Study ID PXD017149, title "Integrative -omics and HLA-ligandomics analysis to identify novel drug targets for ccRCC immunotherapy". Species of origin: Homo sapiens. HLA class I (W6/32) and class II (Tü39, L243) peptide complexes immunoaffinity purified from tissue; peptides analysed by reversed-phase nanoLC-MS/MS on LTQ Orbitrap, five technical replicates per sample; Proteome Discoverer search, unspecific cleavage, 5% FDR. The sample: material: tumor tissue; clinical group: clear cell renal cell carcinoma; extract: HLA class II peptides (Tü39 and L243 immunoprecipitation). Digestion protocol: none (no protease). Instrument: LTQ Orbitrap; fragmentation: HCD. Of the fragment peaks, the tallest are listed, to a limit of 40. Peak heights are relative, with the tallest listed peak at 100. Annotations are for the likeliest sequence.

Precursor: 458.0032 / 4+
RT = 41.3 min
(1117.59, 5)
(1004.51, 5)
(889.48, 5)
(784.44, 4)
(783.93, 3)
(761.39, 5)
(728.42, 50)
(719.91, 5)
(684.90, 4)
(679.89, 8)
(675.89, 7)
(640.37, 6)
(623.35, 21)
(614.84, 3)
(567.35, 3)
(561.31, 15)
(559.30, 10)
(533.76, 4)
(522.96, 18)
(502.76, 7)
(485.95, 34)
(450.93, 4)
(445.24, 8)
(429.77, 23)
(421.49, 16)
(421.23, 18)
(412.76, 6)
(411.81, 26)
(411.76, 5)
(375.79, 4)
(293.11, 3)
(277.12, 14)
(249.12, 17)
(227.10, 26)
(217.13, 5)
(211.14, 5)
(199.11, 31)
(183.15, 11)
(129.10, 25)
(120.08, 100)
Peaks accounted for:
761.39 y(7)
889.48 y(8) +K
445.24 y(8)^2
1004.51 y(9) +D
502.76 y(9)^2
1117.59 y(10) +L
559.30 y(10)^2
623.35 y(11)^2 +K
679.89 y(12)^2 +I
728.42 y(13)^2 +P
485.95 y(13)^3
561.31 y(15)^3 +PE
421.23 y(15)^4
614.84 y(11)-NH3^2
719.91 y(13)-NH3^2
783.93 y(14)-H2O^2
217.13 a(2)
183.15 internal-PI-CO
199.11 internal-PE-CO
211.14 internal-PI
227.10 internal-PE
567.35 internal-PIKLD
120.08 imm. F
421.49 y(15)^4 isotope
784.44 y(14)-H2O^2 isotope
Best hit: FPEPIKLDKNDRAKAS
Posterior probability: 98%
Modifications: none | Molecular formula: C81H133N23O25 | Theoretical neutral mass: 1827.9843 Da | Bonds covered: 8 of 15 | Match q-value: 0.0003 | Protein: Ras-related protein Rab-7a (RAB7A, P51149) | Protein positions: 186-201 | Species: Homo sapiens | Order not fixed by the main ion series: P2-E3, N10-S16